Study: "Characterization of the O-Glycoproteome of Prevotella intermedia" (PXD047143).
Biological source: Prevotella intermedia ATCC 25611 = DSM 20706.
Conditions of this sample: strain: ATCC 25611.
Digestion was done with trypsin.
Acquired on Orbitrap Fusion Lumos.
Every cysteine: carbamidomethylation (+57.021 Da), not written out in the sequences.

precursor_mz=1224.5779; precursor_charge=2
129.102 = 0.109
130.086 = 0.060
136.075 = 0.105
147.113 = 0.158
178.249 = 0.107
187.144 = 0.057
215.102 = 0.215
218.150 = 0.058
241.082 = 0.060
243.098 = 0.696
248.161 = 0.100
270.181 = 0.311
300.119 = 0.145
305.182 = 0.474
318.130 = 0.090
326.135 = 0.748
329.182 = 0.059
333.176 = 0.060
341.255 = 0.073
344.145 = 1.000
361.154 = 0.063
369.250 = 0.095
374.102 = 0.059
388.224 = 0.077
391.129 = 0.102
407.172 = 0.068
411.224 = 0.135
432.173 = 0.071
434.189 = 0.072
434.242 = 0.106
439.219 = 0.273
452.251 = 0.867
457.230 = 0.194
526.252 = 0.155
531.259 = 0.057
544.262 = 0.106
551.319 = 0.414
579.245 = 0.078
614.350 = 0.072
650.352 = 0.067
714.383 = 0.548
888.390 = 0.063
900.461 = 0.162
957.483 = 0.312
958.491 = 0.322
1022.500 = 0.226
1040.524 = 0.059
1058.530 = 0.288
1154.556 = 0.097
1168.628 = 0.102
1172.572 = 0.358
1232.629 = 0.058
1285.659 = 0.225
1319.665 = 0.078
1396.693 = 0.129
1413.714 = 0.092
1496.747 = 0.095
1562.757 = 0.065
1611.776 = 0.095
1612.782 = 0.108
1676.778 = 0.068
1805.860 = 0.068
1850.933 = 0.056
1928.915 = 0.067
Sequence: (+26)-SETISTQDM(ox)QLNTGWYVFGTK, probability 0.85
Mass error: +4.0 ppm
Matched intensity: 78%
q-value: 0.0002
Neutral mass: 2447.141 Da
Fragment annotation: 344.145 [b_3], 452.251 [y_4], 326.135 [b_3-H2O], 243.098 [b_2], 714.383 [y_6], 305.182 [y_3], 551.319 [y_5], 1172.572 [y_10], 958.491 [y_8 M+1], 957.483 [y_8], 1058.530 [y_9], 439.219 [b_4-H2O], 1285.659 [y_11], 215.102 [a_2], 457.230 [b_4], 900.461 [y_7], 147.113 [y_1], 526.252 [b_5-H2O], 1396.693 [y_12-NH3], 129.102 [y_1-H2O], 1612.782 [y_14-CH4SO M+1], 544.262 [b_5], 434.242 [y_4-H2O], 136.075 [imm. Y], 391.129 [int QDM(ox)], 248.161 [y_2], 1154.556 [y_10-H2O], 1611.776 [y_14-CH4SO], 1496.747 [y_13-CH4SO], 1413.714 [y_12], 432.173 [int STQD], 407.172 [int GWY], 888.390 [b_8], 130.086 [y_1-NH3], 329.182 [int LNT], 1040.524 [y_9-H2O]